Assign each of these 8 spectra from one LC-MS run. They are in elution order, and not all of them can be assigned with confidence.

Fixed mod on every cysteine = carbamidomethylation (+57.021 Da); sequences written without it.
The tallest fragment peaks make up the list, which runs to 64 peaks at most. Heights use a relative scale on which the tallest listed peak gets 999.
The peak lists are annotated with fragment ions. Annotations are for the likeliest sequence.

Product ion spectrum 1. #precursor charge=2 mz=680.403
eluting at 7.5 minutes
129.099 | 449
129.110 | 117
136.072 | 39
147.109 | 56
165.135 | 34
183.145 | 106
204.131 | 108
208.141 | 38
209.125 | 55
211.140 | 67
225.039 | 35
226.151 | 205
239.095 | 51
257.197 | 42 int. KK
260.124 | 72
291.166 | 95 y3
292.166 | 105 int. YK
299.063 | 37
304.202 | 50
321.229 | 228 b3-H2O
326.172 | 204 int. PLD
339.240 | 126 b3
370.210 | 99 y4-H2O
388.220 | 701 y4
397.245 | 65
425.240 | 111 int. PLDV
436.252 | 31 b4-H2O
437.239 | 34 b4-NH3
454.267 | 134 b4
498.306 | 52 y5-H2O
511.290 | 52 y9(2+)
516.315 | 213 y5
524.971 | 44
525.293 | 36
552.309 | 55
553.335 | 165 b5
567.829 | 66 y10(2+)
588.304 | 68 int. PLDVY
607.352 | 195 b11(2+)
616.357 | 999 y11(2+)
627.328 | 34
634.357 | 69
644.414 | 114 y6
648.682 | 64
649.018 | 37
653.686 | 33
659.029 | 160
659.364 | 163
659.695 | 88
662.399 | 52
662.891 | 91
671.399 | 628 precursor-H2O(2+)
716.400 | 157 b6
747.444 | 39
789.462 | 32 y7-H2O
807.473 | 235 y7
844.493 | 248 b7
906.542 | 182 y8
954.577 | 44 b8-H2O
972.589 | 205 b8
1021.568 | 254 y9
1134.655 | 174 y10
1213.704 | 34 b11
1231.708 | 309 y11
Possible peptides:
1) KPLDVYKKPSGK [secure]
Calculated monoisotopic mass: 1358.7922 Da
Matched intensity: 71%
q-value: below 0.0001
Protein: Autotaxin (ENPP2, Q13822)

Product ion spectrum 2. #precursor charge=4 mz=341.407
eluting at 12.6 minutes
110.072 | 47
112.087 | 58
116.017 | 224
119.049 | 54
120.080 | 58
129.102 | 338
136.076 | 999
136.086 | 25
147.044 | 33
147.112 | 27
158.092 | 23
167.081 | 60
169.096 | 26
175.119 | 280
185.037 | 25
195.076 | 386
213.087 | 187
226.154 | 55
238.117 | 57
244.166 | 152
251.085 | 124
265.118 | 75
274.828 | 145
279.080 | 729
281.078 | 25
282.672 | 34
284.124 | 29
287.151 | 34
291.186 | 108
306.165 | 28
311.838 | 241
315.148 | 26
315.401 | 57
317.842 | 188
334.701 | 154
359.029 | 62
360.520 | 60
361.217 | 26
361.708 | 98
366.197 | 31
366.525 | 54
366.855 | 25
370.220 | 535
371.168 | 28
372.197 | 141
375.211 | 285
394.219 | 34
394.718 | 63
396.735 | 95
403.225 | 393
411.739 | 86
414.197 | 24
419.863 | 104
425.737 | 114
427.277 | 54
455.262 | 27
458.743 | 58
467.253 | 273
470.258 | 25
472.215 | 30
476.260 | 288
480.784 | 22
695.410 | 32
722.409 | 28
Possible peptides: no reliable match

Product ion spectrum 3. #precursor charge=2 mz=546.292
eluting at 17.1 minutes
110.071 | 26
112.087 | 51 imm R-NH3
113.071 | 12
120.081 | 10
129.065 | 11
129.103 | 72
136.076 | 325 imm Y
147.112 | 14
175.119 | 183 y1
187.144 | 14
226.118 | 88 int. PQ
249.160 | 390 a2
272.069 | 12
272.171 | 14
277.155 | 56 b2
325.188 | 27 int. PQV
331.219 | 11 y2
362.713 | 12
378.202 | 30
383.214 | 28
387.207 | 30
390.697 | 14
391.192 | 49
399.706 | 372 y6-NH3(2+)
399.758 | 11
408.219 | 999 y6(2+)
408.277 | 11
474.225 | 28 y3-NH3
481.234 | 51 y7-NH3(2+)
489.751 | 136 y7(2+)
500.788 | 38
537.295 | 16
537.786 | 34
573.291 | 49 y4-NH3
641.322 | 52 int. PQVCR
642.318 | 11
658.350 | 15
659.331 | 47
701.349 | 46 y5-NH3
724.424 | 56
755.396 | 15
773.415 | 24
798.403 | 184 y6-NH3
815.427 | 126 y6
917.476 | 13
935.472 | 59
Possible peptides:
1) LYPQVCRR [probable]
Calculated monoisotopic mass: 1090.5706 Da
Matched intensity: 82%
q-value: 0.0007
Protein: EGF-like repeat and discoidin I-like domain-containing protein 3 (EDIL3, O43854)

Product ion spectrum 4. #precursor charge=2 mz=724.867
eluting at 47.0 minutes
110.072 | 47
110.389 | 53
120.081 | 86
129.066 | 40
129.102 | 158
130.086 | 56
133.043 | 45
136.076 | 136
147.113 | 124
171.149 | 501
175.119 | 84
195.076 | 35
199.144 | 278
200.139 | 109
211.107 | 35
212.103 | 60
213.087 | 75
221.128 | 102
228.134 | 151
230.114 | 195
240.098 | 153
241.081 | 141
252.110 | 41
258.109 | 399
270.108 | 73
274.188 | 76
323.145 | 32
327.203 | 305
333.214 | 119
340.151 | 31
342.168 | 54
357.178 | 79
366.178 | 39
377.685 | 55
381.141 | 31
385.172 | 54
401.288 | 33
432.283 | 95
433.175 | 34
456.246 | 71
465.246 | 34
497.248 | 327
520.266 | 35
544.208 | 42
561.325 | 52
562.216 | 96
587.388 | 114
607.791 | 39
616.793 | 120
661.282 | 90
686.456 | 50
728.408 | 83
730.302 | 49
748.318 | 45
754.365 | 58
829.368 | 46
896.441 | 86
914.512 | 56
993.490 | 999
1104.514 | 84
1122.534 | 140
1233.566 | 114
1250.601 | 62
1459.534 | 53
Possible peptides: no reliable match

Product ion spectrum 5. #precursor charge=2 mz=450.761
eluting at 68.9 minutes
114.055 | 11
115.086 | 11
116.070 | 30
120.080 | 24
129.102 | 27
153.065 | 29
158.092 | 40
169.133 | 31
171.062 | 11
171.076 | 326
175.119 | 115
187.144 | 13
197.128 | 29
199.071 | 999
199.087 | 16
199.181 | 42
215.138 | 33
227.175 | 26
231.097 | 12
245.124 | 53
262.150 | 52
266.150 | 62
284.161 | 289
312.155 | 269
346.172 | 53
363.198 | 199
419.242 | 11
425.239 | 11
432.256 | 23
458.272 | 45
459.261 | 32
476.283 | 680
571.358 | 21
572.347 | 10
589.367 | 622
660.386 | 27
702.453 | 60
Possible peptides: unidentified

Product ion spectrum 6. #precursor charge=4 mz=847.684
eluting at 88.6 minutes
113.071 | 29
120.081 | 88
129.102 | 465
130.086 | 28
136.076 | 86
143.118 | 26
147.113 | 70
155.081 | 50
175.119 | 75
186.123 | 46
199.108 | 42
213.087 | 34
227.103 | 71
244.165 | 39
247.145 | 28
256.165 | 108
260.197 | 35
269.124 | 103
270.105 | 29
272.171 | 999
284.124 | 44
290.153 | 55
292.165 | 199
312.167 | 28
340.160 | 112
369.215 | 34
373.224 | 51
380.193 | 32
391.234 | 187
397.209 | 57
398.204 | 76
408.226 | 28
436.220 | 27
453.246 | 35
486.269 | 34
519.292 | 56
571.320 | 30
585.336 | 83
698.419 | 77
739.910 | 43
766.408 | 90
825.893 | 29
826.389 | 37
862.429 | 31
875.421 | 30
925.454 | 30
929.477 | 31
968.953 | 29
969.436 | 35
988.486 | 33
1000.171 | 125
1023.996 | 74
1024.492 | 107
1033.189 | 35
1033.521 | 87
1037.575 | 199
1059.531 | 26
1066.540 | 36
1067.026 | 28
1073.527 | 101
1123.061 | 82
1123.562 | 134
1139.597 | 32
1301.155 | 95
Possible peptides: none found

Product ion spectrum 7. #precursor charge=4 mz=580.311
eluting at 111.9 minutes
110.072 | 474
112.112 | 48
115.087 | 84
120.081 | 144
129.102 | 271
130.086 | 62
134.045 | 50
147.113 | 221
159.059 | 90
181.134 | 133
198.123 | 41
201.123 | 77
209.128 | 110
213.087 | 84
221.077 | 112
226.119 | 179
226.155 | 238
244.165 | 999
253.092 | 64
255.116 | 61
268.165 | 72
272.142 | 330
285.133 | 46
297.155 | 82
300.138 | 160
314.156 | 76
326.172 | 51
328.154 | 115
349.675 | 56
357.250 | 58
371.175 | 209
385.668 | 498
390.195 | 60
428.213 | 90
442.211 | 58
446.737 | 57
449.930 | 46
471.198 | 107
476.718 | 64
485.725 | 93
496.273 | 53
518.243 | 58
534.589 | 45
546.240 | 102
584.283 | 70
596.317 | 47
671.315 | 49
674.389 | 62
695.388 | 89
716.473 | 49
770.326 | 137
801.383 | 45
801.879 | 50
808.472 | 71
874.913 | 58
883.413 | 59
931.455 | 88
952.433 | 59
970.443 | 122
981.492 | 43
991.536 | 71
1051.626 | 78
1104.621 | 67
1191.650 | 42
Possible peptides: unknown

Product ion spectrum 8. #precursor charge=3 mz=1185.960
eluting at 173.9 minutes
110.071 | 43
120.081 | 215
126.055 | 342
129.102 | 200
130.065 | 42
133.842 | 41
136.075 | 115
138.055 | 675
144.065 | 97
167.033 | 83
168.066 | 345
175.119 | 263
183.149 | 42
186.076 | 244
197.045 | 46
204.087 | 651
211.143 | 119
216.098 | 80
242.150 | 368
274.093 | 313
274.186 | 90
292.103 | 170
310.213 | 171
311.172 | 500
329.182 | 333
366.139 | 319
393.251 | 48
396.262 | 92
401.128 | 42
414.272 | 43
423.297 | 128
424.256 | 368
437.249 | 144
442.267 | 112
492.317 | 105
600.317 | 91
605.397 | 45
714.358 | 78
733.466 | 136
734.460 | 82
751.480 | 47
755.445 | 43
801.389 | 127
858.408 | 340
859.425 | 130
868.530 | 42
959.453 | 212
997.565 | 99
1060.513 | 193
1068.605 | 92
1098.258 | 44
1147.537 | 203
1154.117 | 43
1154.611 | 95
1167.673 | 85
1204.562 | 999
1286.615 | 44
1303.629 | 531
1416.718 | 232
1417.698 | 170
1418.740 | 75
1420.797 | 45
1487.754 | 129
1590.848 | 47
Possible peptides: no reliable match

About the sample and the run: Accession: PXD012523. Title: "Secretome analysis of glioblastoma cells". Species of origin: Homo sapiens. The study asks which proteins glioblastoma cells secrete under hypoxia in a PERK-dependent way. Conditioned serum-free media from LN308 cells were collected after 72 h under hypoxia or normoxia, with or without the PERK inhibitor GSK2606414, and analysed by label-free shotgun proteomics. Recorded for this sample: strain: LN308 glioblastoma cell line; material: conditioned medium (secretome); medium: serum-free DMEM; extract: ethanol-precipitated proteins, tryptic digest. The enzyme used for digestion was trypsin. Data were collected with HCD fragmentation on Q Exactive.